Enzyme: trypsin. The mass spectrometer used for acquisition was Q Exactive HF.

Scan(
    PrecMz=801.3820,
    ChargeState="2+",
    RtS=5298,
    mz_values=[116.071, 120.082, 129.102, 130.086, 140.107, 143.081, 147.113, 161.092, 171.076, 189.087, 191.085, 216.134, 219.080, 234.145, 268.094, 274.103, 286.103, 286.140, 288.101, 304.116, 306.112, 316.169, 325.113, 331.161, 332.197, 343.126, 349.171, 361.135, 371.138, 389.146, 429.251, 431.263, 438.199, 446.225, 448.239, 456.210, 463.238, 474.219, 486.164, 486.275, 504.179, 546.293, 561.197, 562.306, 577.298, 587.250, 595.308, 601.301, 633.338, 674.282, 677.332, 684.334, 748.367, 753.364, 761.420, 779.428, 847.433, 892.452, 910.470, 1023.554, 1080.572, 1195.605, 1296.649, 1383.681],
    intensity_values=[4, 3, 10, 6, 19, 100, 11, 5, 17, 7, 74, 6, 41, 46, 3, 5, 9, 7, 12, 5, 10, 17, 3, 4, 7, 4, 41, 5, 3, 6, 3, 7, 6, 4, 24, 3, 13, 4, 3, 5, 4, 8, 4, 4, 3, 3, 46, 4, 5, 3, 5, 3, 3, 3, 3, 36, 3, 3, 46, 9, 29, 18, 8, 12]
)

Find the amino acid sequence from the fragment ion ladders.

A precursor at m/z 801.3820 with charge 2+ means a neutral mass of 1600.749 Da.

For the y series, read from the C-terminus and start from water plus a proton (19.018):
y1 147.113: +128.095 = K
y2 234.145: +87.032 = S
y3 349.171: +115.026 = D
y4 448.239: +99.068 = V
y5 595.308: +147.069 = F
y? 779.428: +184.120 = a gap (could be A + L/I, in either order)
y? 910.470: +131.042 = M
y? 1023.554: +113.084 = L/I
y? 1080.572: +57.018 = G
y? 1195.605: +115.033 = D
y? 1296.649: +101.044 = T
y? 1383.681: +87.032 = S
Step from the final y ion to the whole peptide (MH+): 218.08 = a gap (could be A + M(+15.99), or M + S, in either order)

Starting from a proton (1.007), the b series reads from the N-terminus:
b2 219.080: +218.073 = a gap (could be A + M(+15.99), or M + S, in either order)
b3 306.112: +87.032 = S

Combined: (218.073 Da)STDGLM(184.120 Da)FVDSK. These steps give only the mass of each gap. Each L may be isoleucine.

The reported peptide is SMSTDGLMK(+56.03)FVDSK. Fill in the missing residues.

Gap 218.073 -> SM (218.073)
Gap 184.120 -> K(+56.03) (184.121)
Calculated mass 1600.748 Da; observed 1600.749 Da.

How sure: good
Peaks accounted for: imm(F) (120.082) | y1-H2O (129.102) | y1-NH3 (130.086) | y1 (147.113) | internal ST-CO (161.092) | internal ST-H2O (171.076) | internal ST (189.087) | a2 (191.085) | y2-H2O (216.134) | b2 (219.080) | y2 (234.145) | internal TDG (274.103) | internal STD-H2O (286.103) | internal DGL (286.140) | b3-H2O (288.101) | internal STD (304.116) | b3 (306.112) | internal MK(+56.03) (316.169) | y3-H2O (331.161) | internal K(+56.03)F (332.197) | y3 (349.171) | internal STDG (361.135) | b4-H2O (389.146) | internal LMK(+56.03) (429.251) | internal K(+56.03)FV (431.263) | y4 (448.239) | internal MK(+56.03)F (463.238) | internal GLMK(+56.03) (486.275) | b5-H2O (504.179) | internal K(+56.03)FVD (546.293) | b6-H2O (561.197) | internal MK(+56.03)FV (562.306) | y5-H2O (577.298) | y5 (595.308) | b7-H2O (674.282) | y6-H2O (761.420) | y6 (779.428) | y7-H2O (892.452) | y7 (910.470) | y8 (1023.554) | y9 (1080.572) | y10 (1195.605) | y11 (1296.649) | y12 (1383.681)